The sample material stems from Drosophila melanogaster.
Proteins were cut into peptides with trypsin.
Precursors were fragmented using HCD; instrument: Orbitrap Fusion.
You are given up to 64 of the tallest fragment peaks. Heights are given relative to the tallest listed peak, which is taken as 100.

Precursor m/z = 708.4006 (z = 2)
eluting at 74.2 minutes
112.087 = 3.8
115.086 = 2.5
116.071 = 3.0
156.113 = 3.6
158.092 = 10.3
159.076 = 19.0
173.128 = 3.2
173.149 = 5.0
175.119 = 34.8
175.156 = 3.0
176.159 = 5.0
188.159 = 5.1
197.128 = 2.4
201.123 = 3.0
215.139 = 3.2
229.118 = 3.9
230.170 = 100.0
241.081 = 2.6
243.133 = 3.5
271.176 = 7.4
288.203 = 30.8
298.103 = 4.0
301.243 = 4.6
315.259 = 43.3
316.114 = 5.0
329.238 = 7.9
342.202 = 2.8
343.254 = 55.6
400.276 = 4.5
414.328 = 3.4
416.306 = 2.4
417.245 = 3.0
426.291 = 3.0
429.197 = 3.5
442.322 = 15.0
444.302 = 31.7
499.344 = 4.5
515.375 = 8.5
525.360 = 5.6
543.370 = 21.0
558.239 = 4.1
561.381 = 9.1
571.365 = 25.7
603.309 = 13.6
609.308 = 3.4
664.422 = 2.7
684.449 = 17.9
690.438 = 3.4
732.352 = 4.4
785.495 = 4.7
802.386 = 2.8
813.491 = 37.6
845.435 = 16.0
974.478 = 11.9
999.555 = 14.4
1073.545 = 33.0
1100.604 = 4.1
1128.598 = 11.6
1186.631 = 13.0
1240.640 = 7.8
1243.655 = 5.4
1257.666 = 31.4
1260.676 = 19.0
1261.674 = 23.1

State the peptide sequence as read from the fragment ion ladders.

Given a precursor m/z of 708.4006 and a charge of 2+, the neutral mass equals 1414.787 Da.

y series, read from the C-terminus, starting from water plus a proton (19.018):
y1 175.119: +156.101 = R
y2 288.203: +113.084 = L/I
y3 417.245: +129.042 = E
y4 603.309: +186.064 = E(+57.02)
y5 732.352: +129.043 = E
y6 845.435: +113.083 = L/I
y7 974.478: +129.043 = E
y8 1073.545: +99.067 = V
The last y ion falls 342.25 short of MH+, which corresponds to L/I with the terminal +229.16

b ladder, read from the N-terminal end, beginning with a proton (1.007):
b1 343.254: +342.247 = L/I with the terminal +229.16
b2 442.322: +99.068 = V
b3 571.365: +129.043 = E
b4 684.449: +113.084 = L/I
b5 813.491: +129.042 = E
b6 999.555: +186.064 = E(+57.02)
b7 1128.598: +129.043 = E
From the last b ion to the whole peptide (MH+, less water): 269.19 = possibly L/I + R (order not shown)

(tmt)-IVELEE(cam)ELR is the matched peptide, and its calculated mass is 1414.787 Da. These steps cannot tell L from I.

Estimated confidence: 0.90
Assignments: cleaved tag = 230.170; b1 = 343.254; a1 = 315.259; b5 = 813.491; y1 = 175.119; y8 = 1073.545; y2 = 288.203; b3 = 571.365; a3 = 543.370; b4 = 684.449; y6 = 845.435; b2 = 442.322; b6 = 999.555; y4 = 603.309; y7 = 974.478; b7 = 1128.598; y1-NH3 = 158.092; y2-NH3 = 271.176; internal EE(cam) = 316.114; a5 = 785.495; y5 = 732.352; a7 = 1100.604; internal ELEE(cam) = 558.239; internal EE(cam)-H2O = 298.103; internal VE = 229.118; imm. R-NH3 = 112.087; internal EL = 243.133; internal LEE(cam) = 429.197; a2 = 414.328; internal EL-CO = 215.139; internal VE-CO = 201.123; y3 = 417.245; internal VEL = 342.202